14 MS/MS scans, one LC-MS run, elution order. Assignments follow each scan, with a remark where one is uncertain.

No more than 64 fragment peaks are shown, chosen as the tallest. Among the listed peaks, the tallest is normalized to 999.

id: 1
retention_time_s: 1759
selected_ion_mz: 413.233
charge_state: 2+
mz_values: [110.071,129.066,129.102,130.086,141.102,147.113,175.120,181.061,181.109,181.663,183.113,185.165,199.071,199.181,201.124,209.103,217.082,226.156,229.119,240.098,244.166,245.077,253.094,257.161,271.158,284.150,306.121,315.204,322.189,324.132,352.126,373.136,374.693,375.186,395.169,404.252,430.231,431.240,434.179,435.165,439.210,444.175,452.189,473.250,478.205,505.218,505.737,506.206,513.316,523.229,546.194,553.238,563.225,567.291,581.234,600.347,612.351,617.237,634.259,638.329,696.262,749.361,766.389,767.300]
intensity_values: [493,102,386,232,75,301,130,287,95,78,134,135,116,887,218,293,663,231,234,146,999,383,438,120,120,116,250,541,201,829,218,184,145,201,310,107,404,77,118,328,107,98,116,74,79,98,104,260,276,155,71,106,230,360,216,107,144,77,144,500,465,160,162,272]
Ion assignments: 175.12 -> y1; 513.32 -> y5; 257.16 -> y5++; 600.35 -> y6; 129.07 -> b2
Leading candidate: AGPSPAAVR (good)
Precursor neutral mass: 824.451 Da
Residues whose order the peaks leave open: A1-G2, P5-V8
Further peaks fit a co-eluting peptide: IIDEQAHDAPK/3 at m/z 412.88, with 147.11 -> y1; 244.17 -> y2; 315.20 -> y3; 430.23 -> y4; 567.29 -> y5; 638.33 -> y6; 766.39 -> y7

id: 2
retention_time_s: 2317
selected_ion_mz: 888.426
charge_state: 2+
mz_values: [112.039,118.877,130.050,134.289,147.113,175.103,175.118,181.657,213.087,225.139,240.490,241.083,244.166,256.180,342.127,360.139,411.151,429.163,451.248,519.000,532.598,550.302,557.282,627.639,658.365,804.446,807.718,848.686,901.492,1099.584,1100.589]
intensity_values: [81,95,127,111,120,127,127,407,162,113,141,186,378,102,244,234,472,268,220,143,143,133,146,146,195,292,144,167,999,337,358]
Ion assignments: 147.11 -> y1; 244.17 -> y2; 804.45 -> y7; 901.49 -> y8; 451.25 -> y8++; 1099.58 -> y10; 550.30 -> y10++; 130.05 -> b1; 360.14 -> b3; 241.08 -> b2-H2O; 342.13 -> b3-H2O; 429.16 -> b4-H2O; 557.28 -> internal PPPHQ; 1100.59 -> y10 M+1
Leading candidate: (ac)-SETSETPTPPPHQTPK (good)
Precursor neutral mass: 1774.837 Da
Residues whose order the peaks leave open: E2-T3, S4-T6, P7-T8, P10-T14

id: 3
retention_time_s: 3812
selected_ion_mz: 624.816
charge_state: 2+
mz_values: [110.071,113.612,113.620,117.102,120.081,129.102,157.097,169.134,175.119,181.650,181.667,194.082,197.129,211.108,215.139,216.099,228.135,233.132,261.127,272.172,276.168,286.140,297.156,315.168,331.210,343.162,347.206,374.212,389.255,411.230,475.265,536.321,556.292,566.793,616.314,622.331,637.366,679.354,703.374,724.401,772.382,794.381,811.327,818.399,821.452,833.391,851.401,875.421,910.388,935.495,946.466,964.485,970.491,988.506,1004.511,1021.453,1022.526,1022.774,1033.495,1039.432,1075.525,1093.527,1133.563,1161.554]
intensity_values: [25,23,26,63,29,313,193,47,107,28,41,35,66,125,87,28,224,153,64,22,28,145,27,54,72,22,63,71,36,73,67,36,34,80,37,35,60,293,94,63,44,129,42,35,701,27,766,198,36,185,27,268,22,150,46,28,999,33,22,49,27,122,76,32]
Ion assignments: 175.12 -> y1; 331.21 -> y3; 703.37 -> y7; 818.40 -> y8; 875.42 -> y9; 988.51 -> y10; 261.13 -> b2; 374.21 -> b3; 315.17 -> y6-NH3++; 970.49 -> y10-H2O; 197.13 -> b2-CH4SO; 233.13 -> a2
Leading candidate: M(ox)LLGDGTVDGVR (good)
Precursor neutral mass: 1247.617 Da
Residues whose order the peaks leave open: M1-L2, G6-D9, G10-V11

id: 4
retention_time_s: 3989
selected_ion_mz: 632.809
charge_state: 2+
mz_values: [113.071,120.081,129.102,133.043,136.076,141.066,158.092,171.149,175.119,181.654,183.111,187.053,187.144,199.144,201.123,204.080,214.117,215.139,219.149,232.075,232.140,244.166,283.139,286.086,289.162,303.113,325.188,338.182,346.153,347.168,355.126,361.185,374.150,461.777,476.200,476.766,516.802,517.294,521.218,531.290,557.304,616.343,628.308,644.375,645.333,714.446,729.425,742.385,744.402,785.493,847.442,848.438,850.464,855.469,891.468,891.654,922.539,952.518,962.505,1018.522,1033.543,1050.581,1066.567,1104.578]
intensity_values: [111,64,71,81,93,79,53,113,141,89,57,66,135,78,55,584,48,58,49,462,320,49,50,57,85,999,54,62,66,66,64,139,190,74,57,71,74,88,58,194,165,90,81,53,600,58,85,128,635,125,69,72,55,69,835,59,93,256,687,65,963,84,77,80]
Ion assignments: 175.12 -> y1; 232.14 -> y2; 361.19 -> y3; 531.29 -> y5; 645.33 -> y6; 744.40 -> y7; 891.47 -> y8; 962.51 -> y9; 1033.54 -> y10; 1104.58 -> y11; 232.08 -> b2; 303.11 -> b3; 374.15 -> b4; 521.22 -> b5; 158.09 -> y1-NH3; 628.31 -> y6-NH3; 133.04 -> a1; 204.08 -> a2; 346.15 -> a4; 214.12 -> internal VN; 120.08 -> immonium F
Leading candidate: C(cam)AAAFVNGIEGR (firm)
Precursor neutral mass: 1263.603 Da
Residues whose order the peaks leave open: G8-I9

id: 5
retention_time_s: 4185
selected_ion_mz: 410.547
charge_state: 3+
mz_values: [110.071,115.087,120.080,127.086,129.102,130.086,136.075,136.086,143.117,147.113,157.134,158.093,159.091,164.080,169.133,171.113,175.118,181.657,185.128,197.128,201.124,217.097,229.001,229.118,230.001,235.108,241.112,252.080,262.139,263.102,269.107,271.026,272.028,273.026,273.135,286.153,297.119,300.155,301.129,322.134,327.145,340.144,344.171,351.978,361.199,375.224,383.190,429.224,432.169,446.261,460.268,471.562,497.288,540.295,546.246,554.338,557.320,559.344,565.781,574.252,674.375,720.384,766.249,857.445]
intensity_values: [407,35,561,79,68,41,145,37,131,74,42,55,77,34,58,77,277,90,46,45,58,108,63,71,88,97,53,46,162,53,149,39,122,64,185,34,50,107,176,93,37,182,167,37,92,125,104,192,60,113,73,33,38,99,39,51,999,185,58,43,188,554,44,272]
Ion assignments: 175.12 -> y1; 361.20 -> y2; 460.27 -> y3; 557.32 -> y4; 720.38 -> y5; 857.45 -> y6; 429.22 -> y6++; 565.78 -> y9++; 171.11 -> b2; 158.09 -> y1-NH3; 344.17 -> y2-NH3; 540.30 -> y4-NH3; 143.12 -> a2; 169.13 -> internal PV-CO; 197.13 -> internal PV; 241.11 -> internal MH-CO; 269.11 -> internal MH; 273.14 -> internal HY-CO; 286.15 -> internal VW; 301.13 -> internal HY; 340.14 -> internal AMH; 432.17 -> internal MHY; 110.07 -> immonium H; 136.08 -> immonium Y; 159.09 -> immonium W
Leading candidate: VAAMHYPVWR (firm)
Precursor neutral mass: 1228.619 Da
Residues whose order the peaks leave open: A3-M4
Further peaks fit a co-eluting peptide: FDLALDK/2 at m/z 411.22, with 147.11 -> y1; 262.14 -> y2; 263.10 -> b2; 375.22 -> y3; 446.26 -> y4; 559.34 -> y5; 674.38 -> y6

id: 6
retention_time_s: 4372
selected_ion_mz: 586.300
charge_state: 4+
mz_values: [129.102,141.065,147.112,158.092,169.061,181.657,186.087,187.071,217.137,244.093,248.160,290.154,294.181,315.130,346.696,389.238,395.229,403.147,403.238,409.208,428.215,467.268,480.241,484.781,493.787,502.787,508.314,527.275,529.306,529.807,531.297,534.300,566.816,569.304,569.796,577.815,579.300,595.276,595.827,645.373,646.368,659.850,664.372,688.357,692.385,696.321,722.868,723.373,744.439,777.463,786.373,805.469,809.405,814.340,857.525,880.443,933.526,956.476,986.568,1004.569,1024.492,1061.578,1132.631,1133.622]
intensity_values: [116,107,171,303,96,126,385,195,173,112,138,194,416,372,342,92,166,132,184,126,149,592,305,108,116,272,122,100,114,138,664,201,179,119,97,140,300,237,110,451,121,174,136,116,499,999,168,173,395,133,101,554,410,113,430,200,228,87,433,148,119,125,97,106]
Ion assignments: 147.11 -> y1; 294.18 -> y2; 409.21 -> y3; 480.24 -> y4; 595.28 -> y5; 696.32 -> y6; 809.41 -> y7; 880.44 -> y8; 1024.49 -> y10; 579.30 -> b5; 290.15 -> b5++; 692.39 -> b6; 346.70 -> b6++; 805.47 -> b7; 403.24 -> b7++; 933.53 -> b8; 467.27 -> b8++; 1004.57 -> b9; 502.79 -> b9++; 1061.58 -> b10; 531.30 -> b10++; 1132.63 -> b11; 566.82 -> b11++; 659.85 -> b13++; 688.36 -> b14++; 129.10 -> y1-H2O; 722.87 -> b15-H2O++; 169.06 -> internal GE-H2O; 187.07 -> internal GE; 244.09 -> internal GEG; 403.15 -> internal TDAD; 723.37 -> b15-H2O++ M+1
Leading candidate: RGHEVLIQAGAGEGSAITDADFK (firm)
Precursor neutral mass: 2341.171 Da
Residues whose order the peaks leave open: R1-V5, G12-E13
Further peaks fit a co-eluting peptide: NAELVHIFTK/2 at m/z 586.33, with 186.09 -> b2; 248.16 -> y2; 315.13 -> b3; 395.23 -> y3; 428.22 -> b4; 508.31 -> y4; 645.37 -> y5; 744.44 -> y6; 857.53 -> y7; 986.57 -> y8

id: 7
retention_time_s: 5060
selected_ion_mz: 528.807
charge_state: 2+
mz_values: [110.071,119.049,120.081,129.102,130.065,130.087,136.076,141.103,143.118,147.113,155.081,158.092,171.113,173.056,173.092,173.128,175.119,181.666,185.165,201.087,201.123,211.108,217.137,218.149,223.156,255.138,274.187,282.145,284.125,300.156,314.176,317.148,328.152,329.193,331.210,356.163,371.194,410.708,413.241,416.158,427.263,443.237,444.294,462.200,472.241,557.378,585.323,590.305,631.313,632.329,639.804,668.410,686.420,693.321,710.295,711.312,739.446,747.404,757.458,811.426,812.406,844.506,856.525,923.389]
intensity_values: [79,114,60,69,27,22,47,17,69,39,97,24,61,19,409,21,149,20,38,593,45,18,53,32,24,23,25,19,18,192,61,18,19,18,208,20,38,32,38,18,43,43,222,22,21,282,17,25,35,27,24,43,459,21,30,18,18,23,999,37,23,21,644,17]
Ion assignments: 175.12 -> y1; 274.19 -> y2; 331.21 -> y3; 444.29 -> y4; 557.38 -> y5; 686.42 -> y6; 757.46 -> y7; 856.53 -> y8; 201.09 -> b2; 300.16 -> b3; 371.19 -> b4; 158.09 -> y1-NH3; 427.26 -> y4-NH3; 668.41 -> y6-H2O; 739.45 -> y7-H2O; 282.15 -> b3-H2O; 173.09 -> a2; 143.12 -> internal VA-CO; 171.11 -> internal VA; 413.24 -> internal VAEL
Leading candidate: AEVAELLGVR (firm)
Precursor neutral mass: 1055.599 Da
Residues whose order the peaks leave open: A1-E2

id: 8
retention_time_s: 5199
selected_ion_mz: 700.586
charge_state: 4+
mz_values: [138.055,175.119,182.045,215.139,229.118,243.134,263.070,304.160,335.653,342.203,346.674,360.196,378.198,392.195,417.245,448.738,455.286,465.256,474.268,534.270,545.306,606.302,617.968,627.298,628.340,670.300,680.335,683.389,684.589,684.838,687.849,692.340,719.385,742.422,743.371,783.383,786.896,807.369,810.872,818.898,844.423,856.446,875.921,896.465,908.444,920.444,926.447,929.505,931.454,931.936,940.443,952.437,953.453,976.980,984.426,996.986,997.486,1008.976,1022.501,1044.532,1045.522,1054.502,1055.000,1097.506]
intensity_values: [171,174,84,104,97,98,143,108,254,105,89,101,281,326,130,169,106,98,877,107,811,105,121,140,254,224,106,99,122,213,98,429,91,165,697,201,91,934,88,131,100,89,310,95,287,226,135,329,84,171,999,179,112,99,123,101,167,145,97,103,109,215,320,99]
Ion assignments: 175.12 -> y1; 304.16 -> y2; 417.25 -> y3; 474.27 -> y4; 545.31 -> y5; 692.34 -> y6; 346.67 -> y6++; 807.37 -> y7; 920.44 -> y8; 952.44 -> y17++; 1008.98 -> y18++; 670.30 -> b6; 335.65 -> b6++; 783.38 -> b7; 392.20 -> b7++; 896.47 -> b8; 448.74 -> b8++; 534.27 -> b10++; 687.85 -> b13++; 818.90 -> b15++; 875.92 -> b16++; 940.44 -> b17++; 627.30 -> b17+++; 996.99 -> b18++; 1054.50 -> b19++; 628.34 -> y6-CH4SO; 743.37 -> y7-CH4SO; 976.98 -> y18-CH4SO++; 606.30 -> b6-CH4SO; 719.39 -> b7-CH4SO; 931.94 -> b17-NH3++; 684.59 -> precursor-CH4SO++++; 215.14 -> internal EI-CO; 229.12 -> internal ID; 243.13 -> internal EI; 263.07 -> internal DM(ox); 684.84 -> precursor-CH4SO++++ M+1; 997.49 -> b18++ M+1; 1055.00 -> b19++ M+1
Leading candidate: AM(ox)KDHAILGNIGHFDNEIDM(ox)AGLER (firm)
Precursor neutral mass: 2798.315 Da
Residues whose order the peaks leave open: A1-A6, G9-N10, I11-H13, F14-D15

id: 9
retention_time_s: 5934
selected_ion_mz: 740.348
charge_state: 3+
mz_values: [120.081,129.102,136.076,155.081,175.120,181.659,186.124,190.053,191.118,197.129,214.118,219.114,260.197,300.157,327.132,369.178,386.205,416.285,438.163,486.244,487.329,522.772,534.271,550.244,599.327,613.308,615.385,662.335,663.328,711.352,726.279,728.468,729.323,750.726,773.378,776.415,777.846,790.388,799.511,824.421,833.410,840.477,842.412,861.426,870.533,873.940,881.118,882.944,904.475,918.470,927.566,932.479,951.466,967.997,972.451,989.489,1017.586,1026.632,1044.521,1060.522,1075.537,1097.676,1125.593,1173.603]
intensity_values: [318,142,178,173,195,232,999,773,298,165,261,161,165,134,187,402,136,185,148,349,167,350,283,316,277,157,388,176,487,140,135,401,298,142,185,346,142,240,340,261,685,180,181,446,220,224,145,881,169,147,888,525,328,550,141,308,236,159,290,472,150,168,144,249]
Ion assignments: 534.27 -> y4; 662.34 -> y5; 790.39 -> y6; 861.43 -> y7; 989.49 -> y8; 1060.52 -> y9; 1173.60 -> y10; 951.47 -> y18++; 190.05 -> b1; 129.10 -> y1-H2O; 386.21 -> y3-NH3; 972.45 -> y8-NH3
Leading candidate: (ac)-M(ox)QPGGDMSALLAQAQQMQQK (good)
Precursor neutral mass: 2218.022 Da
Residues whose order the peaks leave open: P3-L10, M17-K20

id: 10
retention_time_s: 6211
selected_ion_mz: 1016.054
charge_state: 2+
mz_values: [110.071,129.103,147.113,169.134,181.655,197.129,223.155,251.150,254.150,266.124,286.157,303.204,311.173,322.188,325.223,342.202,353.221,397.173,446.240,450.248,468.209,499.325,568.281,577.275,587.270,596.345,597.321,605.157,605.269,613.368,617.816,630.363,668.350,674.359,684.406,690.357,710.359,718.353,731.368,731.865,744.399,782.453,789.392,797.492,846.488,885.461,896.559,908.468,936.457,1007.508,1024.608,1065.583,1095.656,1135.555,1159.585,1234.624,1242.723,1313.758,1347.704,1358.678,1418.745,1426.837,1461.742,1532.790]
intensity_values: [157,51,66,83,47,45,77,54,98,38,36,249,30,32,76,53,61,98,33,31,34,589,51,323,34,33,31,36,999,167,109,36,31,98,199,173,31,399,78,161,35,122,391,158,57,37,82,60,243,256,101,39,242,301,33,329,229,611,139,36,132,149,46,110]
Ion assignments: 147.11 -> y1; 303.20 -> y3; 499.33 -> y5; 613.37 -> y6; 684.41 -> y7; 797.49 -> y8; 896.56 -> y9; 1024.61 -> y10; 1095.66 -> y11; 1242.72 -> y12; 1313.76 -> y13; 1426.84 -> y14; 782.45 -> y15++; 846.49 -> y17++; 397.17 -> b4; 468.21 -> b5; 605.27 -> b6; 718.35 -> b7; 789.39 -> b8; 936.46 -> b9; 1135.56 -> b11; 568.28 -> b11++; 1234.62 -> b12; 617.82 -> b12++; 1347.70 -> b13; 674.36 -> b13++; 1418.75 -> b14; 1532.79 -> b15; 129.10 -> y1-H2O; 596.35 -> y6-NH3; 197.13 -> a2; 577.28 -> a6; 690.36 -> a7; 908.47 -> a9; 223.16 -> internal HI-CO; 251.15 -> internal HI; 254.15 -> internal PVG; 266.12 -> internal GAH; 311.17 -> internal NPV; 322.19 -> internal AHI; 353.22 -> internal PVGV; 446.24 -> internal FAQV; 110.07 -> immonium H
Leading candidate: (pyro)-QIDGAHIAFAQVIANPVGVK (firm)
Precursor neutral mass: 2030.093 Da
Residues whose order the peaks leave open: Q1-D3, P16-V17, G18-V19

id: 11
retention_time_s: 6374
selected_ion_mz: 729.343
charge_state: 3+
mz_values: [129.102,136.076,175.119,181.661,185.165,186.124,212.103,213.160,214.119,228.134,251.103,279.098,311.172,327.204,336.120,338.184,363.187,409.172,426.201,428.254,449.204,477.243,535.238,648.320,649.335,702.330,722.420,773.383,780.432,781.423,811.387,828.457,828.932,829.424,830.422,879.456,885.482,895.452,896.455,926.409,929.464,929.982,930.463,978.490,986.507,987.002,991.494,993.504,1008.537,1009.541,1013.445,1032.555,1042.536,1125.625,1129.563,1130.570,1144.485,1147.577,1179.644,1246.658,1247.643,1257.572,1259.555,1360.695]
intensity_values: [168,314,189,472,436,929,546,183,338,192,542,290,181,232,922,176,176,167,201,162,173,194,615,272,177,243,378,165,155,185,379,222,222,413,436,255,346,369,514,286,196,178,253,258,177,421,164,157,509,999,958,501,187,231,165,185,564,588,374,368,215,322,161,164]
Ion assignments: 363.19 -> y3; 535.24 -> y5; 648.32 -> y6; 811.39 -> y7; 926.41 -> y8; 1013.45 -> y9; 1144.49 -> y10; 1257.57 -> y11; 214.12 -> b2; 327.20 -> b3; 428.25 -> b4; 702.33 -> b6; 929.46 -> b8; 1042.54 -> b9; 129.10 -> y1-H2O; 186.12 -> a2; 136.08 -> immonium Y
Leading candidate: NVITNC(cam)VQLMSDYIGDSEK (firm)
Precursor neutral mass: 2185.007 Da
Residues whose order the peaks leave open: N1-V2, N5-C6, V7-Q8, G15-D16, S17-K19
Further peaks fit a co-eluting peptide: DYGIIDTVLEYR/2 at m/z 728.87, with 175.12 -> y1; 279.10 -> b2; 336.12 -> b3; 338.18 -> y2; 449.20 -> b4; 780.43 -> y6; 895.45 -> y7; 1008.54 -> y8

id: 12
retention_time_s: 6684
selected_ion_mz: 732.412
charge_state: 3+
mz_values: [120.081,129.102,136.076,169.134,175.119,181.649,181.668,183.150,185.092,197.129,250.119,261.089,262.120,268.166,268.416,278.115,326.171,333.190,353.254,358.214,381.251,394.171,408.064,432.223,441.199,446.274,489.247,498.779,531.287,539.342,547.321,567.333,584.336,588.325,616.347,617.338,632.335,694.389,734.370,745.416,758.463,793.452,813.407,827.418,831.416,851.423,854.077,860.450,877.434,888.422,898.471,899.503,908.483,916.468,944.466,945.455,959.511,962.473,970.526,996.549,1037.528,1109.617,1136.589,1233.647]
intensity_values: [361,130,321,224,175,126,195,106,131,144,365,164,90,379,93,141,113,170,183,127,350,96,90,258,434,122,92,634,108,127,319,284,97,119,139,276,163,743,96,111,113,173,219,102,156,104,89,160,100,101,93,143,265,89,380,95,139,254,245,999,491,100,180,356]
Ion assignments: 175.12 -> y1; 899.50 -> y8; 996.55 -> y9; 498.78 -> y9++; 262.12 -> b2; 616.35 -> b5; 120.08 -> immonium F
Leading candidate: FNQILAGLSAAIPPNASLLER (good)
Precursor neutral mass: 2194.214 Da
Residues whose order the peaks leave open: F1-N2, Q3-L5, A6-I12, P14-E20

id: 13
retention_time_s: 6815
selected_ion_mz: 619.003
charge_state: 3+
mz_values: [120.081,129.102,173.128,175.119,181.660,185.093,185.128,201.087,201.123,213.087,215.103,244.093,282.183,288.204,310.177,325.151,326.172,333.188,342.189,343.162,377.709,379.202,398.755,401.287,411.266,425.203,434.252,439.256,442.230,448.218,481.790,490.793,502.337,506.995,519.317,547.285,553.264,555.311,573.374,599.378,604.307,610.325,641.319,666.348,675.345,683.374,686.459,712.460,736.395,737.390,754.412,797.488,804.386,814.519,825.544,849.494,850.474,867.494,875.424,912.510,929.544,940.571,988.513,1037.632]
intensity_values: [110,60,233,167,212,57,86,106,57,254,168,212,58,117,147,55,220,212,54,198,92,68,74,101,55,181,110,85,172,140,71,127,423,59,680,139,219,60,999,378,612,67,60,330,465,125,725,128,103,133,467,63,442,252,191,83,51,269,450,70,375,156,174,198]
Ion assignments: 175.12 -> y1; 333.19 -> y3; 448.22 -> y4; 547.29 -> y5; 604.31 -> y6; 675.35 -> y7; 804.39 -> y8; 875.42 -> y9; 988.51 -> y10; 683.37 -> b7; 754.41 -> b8; 867.49 -> b9; 666.35 -> b7-NH3; 736.40 -> b8-H2O; 737.39 -> b8-NH3; 850.47 -> b9-NH3; 343.16 -> internal AGVD
Leading candidate: QAIDLAAALLAEAGVDSAR (firm)
Precursor neutral mass: 1853.987 Da
Residues whose order the peaks leave open: Q1-A7, S17-A18

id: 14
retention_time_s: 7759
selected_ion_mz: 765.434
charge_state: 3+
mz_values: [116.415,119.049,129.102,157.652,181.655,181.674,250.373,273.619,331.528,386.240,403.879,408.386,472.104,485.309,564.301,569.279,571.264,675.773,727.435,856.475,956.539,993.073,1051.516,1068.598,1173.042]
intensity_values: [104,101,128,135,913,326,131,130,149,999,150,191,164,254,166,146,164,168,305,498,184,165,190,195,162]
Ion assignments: 386.24 -> y4; 485.31 -> y5; 727.44 -> y7; 856.48 -> y8; 1068.60 -> b10; 129.10 -> y1-H2O
Leading candidate: AKEIGLVDELVATVEELVPAAK (tentative)
Precursor neutral mass: 2293.280 Da

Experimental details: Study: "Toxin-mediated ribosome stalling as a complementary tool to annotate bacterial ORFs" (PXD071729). The sample analysed here came from Mycobacterium tuberculosis H37Rv. Proteins were subjected to digestion with trypsin. Source instrument: Orbitrap Eclipse.